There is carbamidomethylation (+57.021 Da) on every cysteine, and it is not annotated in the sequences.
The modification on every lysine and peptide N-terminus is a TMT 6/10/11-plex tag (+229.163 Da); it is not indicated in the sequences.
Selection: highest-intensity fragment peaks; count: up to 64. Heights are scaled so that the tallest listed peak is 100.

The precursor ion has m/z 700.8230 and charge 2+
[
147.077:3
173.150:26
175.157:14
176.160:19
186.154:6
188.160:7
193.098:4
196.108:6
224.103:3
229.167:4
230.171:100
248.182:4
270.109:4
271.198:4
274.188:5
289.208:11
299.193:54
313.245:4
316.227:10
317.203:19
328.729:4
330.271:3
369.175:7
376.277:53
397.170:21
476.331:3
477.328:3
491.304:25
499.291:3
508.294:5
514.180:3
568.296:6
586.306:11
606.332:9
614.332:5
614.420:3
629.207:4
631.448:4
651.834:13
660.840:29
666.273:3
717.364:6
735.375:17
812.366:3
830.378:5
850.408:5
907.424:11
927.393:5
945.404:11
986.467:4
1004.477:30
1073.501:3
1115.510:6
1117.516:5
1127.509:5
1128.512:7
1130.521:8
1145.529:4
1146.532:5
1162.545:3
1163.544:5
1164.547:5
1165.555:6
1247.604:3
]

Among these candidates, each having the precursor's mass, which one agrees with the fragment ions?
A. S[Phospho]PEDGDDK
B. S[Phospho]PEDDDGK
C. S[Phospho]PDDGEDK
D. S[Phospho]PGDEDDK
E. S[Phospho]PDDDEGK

D, which is S[Phospho]PGDEDDK. Number of matched b and y ions: 6 for A, 4 for B, 5 for C, 9 for D and 4 for E.

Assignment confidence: 0.99
What each peak is: tag ion (230.17) | internal PGD (270.11) | a1 (369.18) | y1 (376.28) | b1 (397.17) | y2 (491.30) | internal PGDED (514.18) | b4-H3PO4 (568.30) | y3 (606.33) | internal PGDEDD (629.21) | parent-H3PO4^2 (651.83) | b4 (666.27) | y4-H2O (717.36) | y4 (735.38) | b6-H3PO4 (812.37) | y5 (850.41) | y6 (907.42) | b7-H3PO4 (927.39) | y7-H2O (986.47) | y7 (1004.48)